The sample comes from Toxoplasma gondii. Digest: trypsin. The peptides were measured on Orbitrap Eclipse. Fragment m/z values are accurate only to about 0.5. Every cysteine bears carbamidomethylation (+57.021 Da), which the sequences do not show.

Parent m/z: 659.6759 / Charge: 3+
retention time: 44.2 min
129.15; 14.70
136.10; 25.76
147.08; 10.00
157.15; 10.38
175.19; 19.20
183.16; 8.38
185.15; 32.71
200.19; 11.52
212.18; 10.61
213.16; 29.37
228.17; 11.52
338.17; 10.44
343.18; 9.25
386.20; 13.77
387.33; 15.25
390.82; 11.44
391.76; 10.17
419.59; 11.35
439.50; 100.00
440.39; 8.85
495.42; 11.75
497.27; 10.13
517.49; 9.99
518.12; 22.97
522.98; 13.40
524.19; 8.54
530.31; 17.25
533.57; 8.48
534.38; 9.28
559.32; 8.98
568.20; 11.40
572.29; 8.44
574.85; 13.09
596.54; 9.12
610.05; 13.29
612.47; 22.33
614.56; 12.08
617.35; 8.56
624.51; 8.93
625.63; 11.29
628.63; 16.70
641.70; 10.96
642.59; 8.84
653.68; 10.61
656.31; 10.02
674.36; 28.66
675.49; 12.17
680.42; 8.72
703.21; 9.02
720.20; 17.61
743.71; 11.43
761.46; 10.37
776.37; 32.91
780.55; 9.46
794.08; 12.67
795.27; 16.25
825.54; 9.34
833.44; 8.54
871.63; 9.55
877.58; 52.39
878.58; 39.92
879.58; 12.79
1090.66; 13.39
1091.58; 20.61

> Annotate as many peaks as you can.
y1 +R 175.19, y3 +PD 387.33, y5 +PK 612.47, y7 +PA 780.55, y7²⁺ 390.82, y8 +P 877.58, y8²⁺ 439.50, y10 +VD 1091.58, y14²⁺ 776.37, y15²⁺ +D 833.44, b2 +IV 213.16, a2 185.15

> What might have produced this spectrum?
1) IVVDPNM[Oxidation]TVDPPAPKPDR (prob. 99%)

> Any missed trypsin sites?
None.

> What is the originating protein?
Large ribosomal subunit protein bL21m (TGME49_202350, S8F9B8), residues 600 to 617.

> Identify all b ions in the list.
b2.

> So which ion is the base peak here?
Peak m/z 439.50 -> y8²⁺: the last 8 residues (PPAPKPDR), charge 2+.